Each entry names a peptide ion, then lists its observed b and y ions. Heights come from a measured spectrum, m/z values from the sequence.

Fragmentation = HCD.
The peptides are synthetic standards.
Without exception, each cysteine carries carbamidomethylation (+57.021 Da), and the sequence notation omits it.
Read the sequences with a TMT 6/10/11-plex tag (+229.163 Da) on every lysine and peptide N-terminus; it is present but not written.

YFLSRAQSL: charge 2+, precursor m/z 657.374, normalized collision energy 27
[132.102,94] (y1), [219.134,500] (y2), [347.193,62] (y3), [393.234,999] (b1), [448.763,531] (b5++), [484.282,187] (b6++),
[540.302,500] (b2), [548.311,593] (b7++), [591.827,749] (b8++), [653.386,500] (b3), [661.363,281] (y6), [740.418,156] (b4),
[774.447,281] (y7), [921.515,562] (y8)

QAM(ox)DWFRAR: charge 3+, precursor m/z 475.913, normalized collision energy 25
[120.081,10] (imm. F), [175.119,60] (y1), [246.156,20] (y2), [358.229,30] (b1), [368.206,999] (y5++), [425.720,30] (y6++),
[429.266,50] (b2), [534.756,10] (y8++), [549.326,10] (y4), [576.301,20] (b3), [590.792,30] (b7++), [626.311,50] (b8++),
[691.328,280] (b4), [877.408,10] (b5)

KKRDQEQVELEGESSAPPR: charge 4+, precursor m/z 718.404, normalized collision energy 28
[175.119,143] (y1), [369.224,428] (y3), [405.943,143] (b4+++), [440.262,285] (y4), [527.294,285] (y5), [567.352,143] (b8+++),
[610.366,999] (b9+++), [614.326,428] (y6), [648.061,571] (b10+++), [691.075,999] (b11+++), [710.083,428] (b12+++), [753.097,714] (b13+++),
[782.107,285] (b14+++), [800.390,571] (y8), [800.991,143] (b7++), [834.797,143] (b16+++), [915.046,428] (b9++), [929.432,428] (y9),
[971.588,143] (b10++), [1036.109,143] (b11++)

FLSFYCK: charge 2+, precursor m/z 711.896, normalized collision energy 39
[376.276,350] (y1), [377.239,999] (b1), [490.323,470] (b2), [536.306,500] (y2), [577.355,470] (b3), [699.370,460] (y3),
[724.423,330] (b4), [846.438,270] (y4), [887.486,260] (b5), [933.470,559] (y5), [1046.554,380] (y6), [1047.517,80] (b6)